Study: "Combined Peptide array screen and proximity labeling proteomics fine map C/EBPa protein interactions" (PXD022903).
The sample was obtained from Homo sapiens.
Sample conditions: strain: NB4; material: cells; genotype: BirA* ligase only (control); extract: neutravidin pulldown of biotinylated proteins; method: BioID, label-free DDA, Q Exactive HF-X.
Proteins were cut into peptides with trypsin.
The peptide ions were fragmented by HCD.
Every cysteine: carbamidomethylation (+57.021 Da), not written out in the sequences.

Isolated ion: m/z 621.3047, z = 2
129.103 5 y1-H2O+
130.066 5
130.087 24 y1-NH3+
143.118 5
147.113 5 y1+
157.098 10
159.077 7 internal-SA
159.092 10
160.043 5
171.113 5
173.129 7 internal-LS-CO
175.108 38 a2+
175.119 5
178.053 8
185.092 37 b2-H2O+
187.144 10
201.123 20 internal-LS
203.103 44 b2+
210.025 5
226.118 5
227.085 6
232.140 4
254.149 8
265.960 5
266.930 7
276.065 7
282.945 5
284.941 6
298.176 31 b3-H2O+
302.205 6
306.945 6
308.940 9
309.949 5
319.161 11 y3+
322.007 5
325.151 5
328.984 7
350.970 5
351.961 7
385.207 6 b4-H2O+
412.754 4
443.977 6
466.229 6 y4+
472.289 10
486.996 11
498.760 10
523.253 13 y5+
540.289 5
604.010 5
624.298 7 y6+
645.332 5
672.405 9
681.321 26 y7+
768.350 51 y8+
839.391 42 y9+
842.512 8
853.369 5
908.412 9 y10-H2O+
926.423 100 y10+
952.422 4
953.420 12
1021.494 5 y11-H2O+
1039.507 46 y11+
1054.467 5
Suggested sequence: TTLSASGTGFGDK, 99%
Molecular formula: C52H84N14O21; Calculated monoisotopic mass: 1240.5935 Da; Share of listed intensity explained: 66%; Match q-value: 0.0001; Protein: Nuclear pore complex protein Nup153 (NUP153, P49790); Residues: 706-718; Organism: Homo sapiens; Precursor neutral mass: 1240.595 Da